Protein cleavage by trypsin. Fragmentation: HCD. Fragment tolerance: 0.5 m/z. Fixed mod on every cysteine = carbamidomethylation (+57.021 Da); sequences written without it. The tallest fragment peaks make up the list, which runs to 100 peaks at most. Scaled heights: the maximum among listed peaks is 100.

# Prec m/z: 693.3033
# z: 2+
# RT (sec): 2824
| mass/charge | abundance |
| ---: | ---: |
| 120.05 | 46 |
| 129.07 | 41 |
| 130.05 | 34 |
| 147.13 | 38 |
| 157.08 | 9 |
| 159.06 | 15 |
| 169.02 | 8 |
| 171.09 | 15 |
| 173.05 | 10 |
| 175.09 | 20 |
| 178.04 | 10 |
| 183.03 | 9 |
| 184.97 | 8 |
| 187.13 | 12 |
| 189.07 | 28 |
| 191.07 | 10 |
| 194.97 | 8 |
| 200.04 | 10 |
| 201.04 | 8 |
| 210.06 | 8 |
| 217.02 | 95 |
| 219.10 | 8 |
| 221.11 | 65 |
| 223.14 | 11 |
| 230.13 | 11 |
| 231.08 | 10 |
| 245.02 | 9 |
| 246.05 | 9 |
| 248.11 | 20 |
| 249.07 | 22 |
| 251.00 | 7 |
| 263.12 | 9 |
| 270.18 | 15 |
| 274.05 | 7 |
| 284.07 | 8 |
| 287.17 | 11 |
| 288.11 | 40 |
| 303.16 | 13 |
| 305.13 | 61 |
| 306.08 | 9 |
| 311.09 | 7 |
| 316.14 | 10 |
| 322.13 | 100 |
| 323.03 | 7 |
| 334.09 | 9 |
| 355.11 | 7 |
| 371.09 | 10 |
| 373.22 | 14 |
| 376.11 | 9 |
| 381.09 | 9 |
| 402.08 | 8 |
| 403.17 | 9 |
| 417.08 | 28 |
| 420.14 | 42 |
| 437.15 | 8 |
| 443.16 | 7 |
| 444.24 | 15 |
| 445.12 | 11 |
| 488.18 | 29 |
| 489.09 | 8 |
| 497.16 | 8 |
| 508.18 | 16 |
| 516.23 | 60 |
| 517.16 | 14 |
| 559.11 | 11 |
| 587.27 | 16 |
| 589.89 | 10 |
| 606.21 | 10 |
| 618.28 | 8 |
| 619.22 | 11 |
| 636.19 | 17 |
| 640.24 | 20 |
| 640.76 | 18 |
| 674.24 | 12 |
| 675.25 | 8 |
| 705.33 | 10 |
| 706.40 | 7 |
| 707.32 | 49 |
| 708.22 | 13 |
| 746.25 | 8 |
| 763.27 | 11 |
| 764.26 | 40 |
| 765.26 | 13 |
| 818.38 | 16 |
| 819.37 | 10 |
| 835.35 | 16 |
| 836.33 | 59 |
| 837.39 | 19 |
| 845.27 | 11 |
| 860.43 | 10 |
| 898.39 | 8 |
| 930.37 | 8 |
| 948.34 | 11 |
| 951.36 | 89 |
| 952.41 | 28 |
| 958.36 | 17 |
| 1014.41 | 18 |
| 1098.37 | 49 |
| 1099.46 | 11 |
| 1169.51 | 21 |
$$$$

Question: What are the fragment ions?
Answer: {"175.09": "y1 +R", "322.13": "y2 +F", "437.15": "y3 +D", "508.18": "y4 +A", "636.19": "y5 +Q", "707.32": "y6 +A", "836.33": "y7 +E", "951.36": "y8 +D", "1098.37": "y9 +F", "1169.51": "y10 +A", "217.02": "b2 +TD", "288.11": "b3 +A", "157.08": "y1-H2O", "305.13": "y2-NH3", "420.14": "y3-NH3", "618.28": "y5-H2O", "619.22": "y5-NH3", "818.38": "y7-H2O", "417.08": "b4-H2O", "189.07": "a2", "120.05": "F immonium", "708.22": "y6 13C", "819.37": "y7-H2O 13C", "837.39": "y7 13C", "952.41": "y8 13C", "1099.46": "y9 13C"}

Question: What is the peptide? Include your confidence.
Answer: TDAFDEAQADFR (very strong)

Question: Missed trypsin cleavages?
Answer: None were missed.

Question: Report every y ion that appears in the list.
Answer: y1, y2, y3, y4, y5, y6, y7, y8, y9 and y10.

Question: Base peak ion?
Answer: m/z 322.13 = y2; the last 2 residues (FR), charge 1+.